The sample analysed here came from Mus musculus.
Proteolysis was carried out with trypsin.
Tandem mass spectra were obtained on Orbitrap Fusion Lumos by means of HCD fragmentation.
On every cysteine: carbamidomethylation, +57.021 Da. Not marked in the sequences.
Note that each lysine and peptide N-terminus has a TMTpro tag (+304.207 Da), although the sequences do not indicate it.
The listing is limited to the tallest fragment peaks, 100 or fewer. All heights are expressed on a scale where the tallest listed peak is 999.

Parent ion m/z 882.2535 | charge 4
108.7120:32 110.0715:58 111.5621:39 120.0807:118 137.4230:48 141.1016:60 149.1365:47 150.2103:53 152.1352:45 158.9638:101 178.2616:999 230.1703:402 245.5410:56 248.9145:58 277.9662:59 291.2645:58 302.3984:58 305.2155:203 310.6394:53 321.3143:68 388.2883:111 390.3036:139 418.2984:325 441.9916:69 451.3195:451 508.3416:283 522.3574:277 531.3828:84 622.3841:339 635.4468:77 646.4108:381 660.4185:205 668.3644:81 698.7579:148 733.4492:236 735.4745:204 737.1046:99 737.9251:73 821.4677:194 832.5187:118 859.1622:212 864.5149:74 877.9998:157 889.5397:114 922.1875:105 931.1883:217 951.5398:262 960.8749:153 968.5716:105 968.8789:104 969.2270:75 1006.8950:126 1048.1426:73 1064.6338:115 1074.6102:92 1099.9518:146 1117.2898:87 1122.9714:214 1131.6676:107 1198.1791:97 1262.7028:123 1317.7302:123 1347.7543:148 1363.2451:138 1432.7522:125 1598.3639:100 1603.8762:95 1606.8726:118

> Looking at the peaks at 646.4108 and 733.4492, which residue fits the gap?
The distance between the peaks is 87.0384, which fits the residue mass of serine (S), 87.0320.

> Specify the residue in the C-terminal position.
Residue: lysine (K).

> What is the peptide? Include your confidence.
ILDSVGIEADDDRLNKVISELNGK
Confidence: 99%
Other candidates: none found

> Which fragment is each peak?
* 451.32 = y1
* 508.34 = y2
* 622.38 = y3
* 735.47 = y4
* 864.51 = y5
* 951.54 = y6
* 1064.63 = y7
* 660.42 = y12+++
* 698.76 = y13+++
* 737.10 = y14+++
* 1198.18 = y16++
* 1262.70 = y17++
* 1347.75 = y19++
* 960.87 = y21+++
* 418.30 = b1
* 531.38 = b2
* 646.41 = b3
* 733.45 = b4
* 832.52 = b5
* 889.54 = b6
* 1131.67 = b8
* 1317.73 = b10
* 1432.75 = b11
* 821.47 = b17+++
* 859.16 = b18+++
* 931.19 = b20+++
* 968.88 = b21+++
* 1006.90 = b22+++
* 390.30 = a1
* 878.00 = parent-NH3++++
* 305.22 = cleaved tag

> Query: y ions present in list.
y1, y2, y3, y4, y5, y6, y7, y12, y13, y14, y16, y17, y19 and y21.